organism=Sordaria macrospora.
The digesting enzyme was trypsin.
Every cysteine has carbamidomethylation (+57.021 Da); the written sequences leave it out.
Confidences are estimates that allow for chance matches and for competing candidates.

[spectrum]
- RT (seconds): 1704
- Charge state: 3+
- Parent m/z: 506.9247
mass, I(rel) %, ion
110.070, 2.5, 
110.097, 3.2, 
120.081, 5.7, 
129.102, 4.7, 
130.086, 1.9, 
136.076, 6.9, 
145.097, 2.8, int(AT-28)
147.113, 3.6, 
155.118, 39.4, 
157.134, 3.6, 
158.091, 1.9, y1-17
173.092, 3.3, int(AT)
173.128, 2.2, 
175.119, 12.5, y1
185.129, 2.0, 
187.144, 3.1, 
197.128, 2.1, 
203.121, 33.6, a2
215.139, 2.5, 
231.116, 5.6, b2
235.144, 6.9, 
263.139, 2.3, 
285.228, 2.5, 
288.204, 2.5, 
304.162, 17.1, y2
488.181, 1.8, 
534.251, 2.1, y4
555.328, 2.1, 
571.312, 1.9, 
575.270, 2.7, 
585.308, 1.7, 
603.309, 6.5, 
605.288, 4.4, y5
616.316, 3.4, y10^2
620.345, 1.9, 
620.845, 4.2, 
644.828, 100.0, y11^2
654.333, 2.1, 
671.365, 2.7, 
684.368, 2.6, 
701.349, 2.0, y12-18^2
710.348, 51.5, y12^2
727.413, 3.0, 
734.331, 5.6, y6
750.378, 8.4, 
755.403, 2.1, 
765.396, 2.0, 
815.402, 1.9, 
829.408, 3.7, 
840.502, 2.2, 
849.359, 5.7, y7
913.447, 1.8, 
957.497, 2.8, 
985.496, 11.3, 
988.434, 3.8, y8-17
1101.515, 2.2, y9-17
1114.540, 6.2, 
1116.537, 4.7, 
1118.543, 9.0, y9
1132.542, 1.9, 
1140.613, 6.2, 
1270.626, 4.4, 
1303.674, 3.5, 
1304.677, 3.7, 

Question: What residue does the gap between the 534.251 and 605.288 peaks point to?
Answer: The gap comes to 71.037. The residue that fits is alanine (A), residue mass 71.037.

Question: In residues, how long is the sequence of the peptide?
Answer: Length: 13 residues.

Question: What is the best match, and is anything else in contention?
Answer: VMGLIRDEATEER
Confidence in the match: very high
Also possible: none found

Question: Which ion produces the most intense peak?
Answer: m/z: 644.828 | Ion: y11^2 | Description: the last 11 residues (GLIRDEATEER), charge 2+

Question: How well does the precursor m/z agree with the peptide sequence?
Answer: Against the calculated m/z of 506.9242, the error is +1.0 ppm.

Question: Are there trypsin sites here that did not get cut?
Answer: 1 (after R6).